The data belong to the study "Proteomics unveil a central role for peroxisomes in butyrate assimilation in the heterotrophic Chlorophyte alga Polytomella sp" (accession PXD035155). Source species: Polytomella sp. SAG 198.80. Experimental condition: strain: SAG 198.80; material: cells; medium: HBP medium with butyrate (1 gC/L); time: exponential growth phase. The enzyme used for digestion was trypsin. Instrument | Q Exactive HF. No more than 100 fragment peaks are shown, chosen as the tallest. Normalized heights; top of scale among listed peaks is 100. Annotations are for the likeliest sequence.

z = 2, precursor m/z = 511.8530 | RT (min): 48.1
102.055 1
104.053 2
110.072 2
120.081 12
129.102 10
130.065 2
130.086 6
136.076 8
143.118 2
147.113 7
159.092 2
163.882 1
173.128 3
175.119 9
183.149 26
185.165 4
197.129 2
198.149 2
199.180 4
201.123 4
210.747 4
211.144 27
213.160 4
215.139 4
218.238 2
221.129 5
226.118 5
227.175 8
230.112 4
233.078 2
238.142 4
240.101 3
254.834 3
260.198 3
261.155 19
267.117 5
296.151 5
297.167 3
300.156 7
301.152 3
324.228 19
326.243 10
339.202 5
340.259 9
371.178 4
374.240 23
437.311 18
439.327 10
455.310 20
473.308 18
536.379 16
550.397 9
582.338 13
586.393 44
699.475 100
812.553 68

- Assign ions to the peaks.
  147.113: y1 +K
261.155: y2 +N
374.240: y3 +L
473.308: y4 +V
586.393: y5 +L
699.475: y6 +L
812.553: y7 +L
455.310: y8++ +P
211.144: b2 +LP
324.228: b3 +L
437.311: b4 +L
550.397: b5 +L
129.102: y1-H2O
130.086: y1-NH3
183.149: a2
185.165: LV-CO internal
199.180: LL-CO internal
213.160: LV internal
227.175: LL internal
326.243: LLV internal
340.259: LLL internal
439.327: LLLV internal
536.379: PLLLV internal

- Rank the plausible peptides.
  - LPLLLVLNK: 99%

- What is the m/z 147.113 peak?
  m/z 147.113 is y1: the last residue (K), charge 1+.

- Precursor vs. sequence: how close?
  The mass error is +1.5 ppm, as the calculated m/z is 511.8523.

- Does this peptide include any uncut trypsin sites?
  No site was missed.